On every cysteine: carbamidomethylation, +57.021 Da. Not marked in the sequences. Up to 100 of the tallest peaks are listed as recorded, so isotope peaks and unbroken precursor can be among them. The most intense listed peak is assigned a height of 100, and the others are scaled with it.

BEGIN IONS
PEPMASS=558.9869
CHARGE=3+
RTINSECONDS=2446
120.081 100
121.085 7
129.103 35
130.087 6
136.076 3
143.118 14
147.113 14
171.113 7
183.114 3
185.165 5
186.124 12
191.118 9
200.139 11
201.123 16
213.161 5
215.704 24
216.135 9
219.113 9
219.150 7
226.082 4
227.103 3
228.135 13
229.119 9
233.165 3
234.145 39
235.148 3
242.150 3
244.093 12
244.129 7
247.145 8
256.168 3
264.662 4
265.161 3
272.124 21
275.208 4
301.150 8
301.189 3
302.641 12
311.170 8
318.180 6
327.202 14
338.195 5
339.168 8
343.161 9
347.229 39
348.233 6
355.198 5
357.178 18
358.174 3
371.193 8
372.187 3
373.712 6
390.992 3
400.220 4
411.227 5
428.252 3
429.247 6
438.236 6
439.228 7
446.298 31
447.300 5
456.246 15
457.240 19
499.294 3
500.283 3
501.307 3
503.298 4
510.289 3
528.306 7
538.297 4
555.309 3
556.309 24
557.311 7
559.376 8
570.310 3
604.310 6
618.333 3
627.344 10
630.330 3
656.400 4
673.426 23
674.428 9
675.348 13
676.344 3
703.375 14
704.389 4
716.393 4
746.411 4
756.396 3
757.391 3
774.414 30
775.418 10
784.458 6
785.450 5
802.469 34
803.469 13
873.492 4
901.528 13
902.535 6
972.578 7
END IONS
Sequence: GKDGVVFAVENIVLSK
Est. probability: 99%
PTMs: none
Calculated monoisotopic mass: 1673.9352 Da
Protein: Proteasome subunit alpha type (EmuJ_000196100, A0A087W0U1)
Protein positions: 42-57
Precursor neutral mass: 1673.939 Da
Ion assignments: y1 at 147.11 | y2 at 234.15 | y3 at 347.23 | y4 at 446.30 | y6 at 673.43 | y7 at 802.47 | y8 at 901.53 | y9 at 972.58 | b2 at 186.12 | b3 at 301.15 | b4 at 358.17 | b5 at 457.24 | b6 at 556.31 | b7 at 703.38 | b8 at 774.41 | b9 at 873.49 | y1-H2O at 129.10 | y1-NH3 at 130.09 | y2-H2O at 216.14 | y6-NH3 at 656.40 | y7-H2O at 784.46 | y7-NH3 at 785.45 | b5-H2O at 439.23 | b6-H2O at 538.30 | b8-H2O at 756.40 | a5 at 429.25 | internal AV-CO at 143.12 | internal AV at 171.11 | internal LS-H2O at 183.11 | internal IV-CO at 185.17 | internal FA-CO at 191.12 | internal NI-CO at 200.14 | internal LS at 201.12 | internal IV at 213.16 | internal FA at 219.11 | internal VF-CO at 219.15 | internal EN-H2O at 226.08 | internal NI at 228.14 | internal VE at 229.12 | internal EN at 244.09 | internal KD at 244.13 | internal VF at 247.15 | internal GVV at 256.17 | internal DGV at 272.12 | internal VFA at 318.18 | internal NIV at 327.20 | internal ENI-H2O at 339.17 | internal VEN at 343.16 | internal ENI at 357.18 | internal DGVV at 371.19 | internal KDGV at 400.22 | internal VENI at 456.25 | imm(F) at 120.08 | imm(F) isotope at 121.09 | y2 isotope at 235.15 | y3 isotope at 348.23 | y4 isotope at 447.30 | b6 isotope at 557.31 | y6 isotope at 674.43 | b8 isotope at 775.42 | y7 isotope at 803.47 | y8 isotope at 902.54

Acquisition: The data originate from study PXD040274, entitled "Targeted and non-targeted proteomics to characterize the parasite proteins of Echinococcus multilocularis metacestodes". Sample organism: Echinococcus multilocularis. The sample: material: metacestode vesicle tissue; method: nanoLC C18, Q Exactive, data-dependent label-free. Enzyme used for proteolysis: trypsin. Fragmentation | HCD.